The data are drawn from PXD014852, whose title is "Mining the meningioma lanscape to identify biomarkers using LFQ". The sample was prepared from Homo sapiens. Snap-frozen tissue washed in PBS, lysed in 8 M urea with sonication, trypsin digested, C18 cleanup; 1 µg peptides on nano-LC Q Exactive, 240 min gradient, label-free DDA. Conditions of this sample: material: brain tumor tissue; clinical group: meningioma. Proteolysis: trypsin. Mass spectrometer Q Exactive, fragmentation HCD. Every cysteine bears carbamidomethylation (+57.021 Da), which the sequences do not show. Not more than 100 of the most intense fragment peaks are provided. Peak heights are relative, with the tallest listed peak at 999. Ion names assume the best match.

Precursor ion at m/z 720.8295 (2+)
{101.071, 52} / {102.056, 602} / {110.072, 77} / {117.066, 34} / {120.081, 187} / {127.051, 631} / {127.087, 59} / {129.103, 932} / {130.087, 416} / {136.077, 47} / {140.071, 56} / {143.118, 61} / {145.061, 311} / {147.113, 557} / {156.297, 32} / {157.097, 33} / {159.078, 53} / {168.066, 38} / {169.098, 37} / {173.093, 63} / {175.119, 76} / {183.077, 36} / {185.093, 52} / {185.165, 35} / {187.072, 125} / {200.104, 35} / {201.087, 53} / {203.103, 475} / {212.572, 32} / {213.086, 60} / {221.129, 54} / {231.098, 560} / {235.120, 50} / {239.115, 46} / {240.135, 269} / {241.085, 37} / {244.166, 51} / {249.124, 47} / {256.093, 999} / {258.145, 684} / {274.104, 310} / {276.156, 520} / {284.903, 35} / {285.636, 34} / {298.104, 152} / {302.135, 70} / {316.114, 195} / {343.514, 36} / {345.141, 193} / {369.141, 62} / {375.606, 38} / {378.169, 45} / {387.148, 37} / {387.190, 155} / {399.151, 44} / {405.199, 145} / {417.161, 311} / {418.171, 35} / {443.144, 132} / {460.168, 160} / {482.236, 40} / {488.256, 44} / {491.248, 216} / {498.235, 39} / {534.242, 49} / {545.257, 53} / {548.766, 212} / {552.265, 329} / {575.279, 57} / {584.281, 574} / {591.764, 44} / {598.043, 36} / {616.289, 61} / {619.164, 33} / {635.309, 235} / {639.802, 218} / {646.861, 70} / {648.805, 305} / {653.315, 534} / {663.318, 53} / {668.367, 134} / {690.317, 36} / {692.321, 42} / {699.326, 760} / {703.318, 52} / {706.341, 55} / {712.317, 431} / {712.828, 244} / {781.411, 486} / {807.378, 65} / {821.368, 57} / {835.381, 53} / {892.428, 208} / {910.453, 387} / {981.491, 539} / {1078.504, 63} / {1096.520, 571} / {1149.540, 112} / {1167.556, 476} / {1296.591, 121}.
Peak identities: immonium E at 102.056, a(1) at 117.066, immonium F at 120.081, y(1)-H2O at 129.103, y(1)-NH3 at 130.087, b(1) at 145.061, y(1) at 147.113, internal AD-CO at 159.078, internal EA-CO at 173.093, internal EA-H2O at 183.077, internal AD at 187.072, internal EA at 201.087, internal TF-CO at 221.129, internal TF at 249.124, b(2)-H2O at 256.093, y(2)-H2O at 258.145, b(2) at 274.104, y(2) at 276.156, internal EAD-H2O at 298.104, internal EAD at 316.114, b(3) at 345.141, internal TFE at 378.169, y(3)-H2O at 387.190, y(3) at 405.199, b(4) at 460.168, y(8)²⁺ at 491.248, y(9)²⁺ at 548.766, y(4) at 552.265, y(10)-H2O²⁺ at 575.279, y(10)²⁺ at 584.281, y(5)-H2O at 635.309, y(11)-H2O²⁺ at 639.802, y(11)²⁺ at 648.805, y(5) at 653.315, parent-NH3²⁺ at 712.317, y(6) at 781.411, y(7) at 910.453, y(8) at 981.491, y(9)-H2O at 1078.504, y(9) at 1096.520, y(10)-H2O at 1149.540, y(10) at 1167.556, y(11) at 1296.591
Suggested sequence: [Carbamyl]-TEADAEKTFEEK [probable]
Share of listed intensity explained: 68% | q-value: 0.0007 | Taxon: Homo sapiens | Order not fixed by the main ion series: none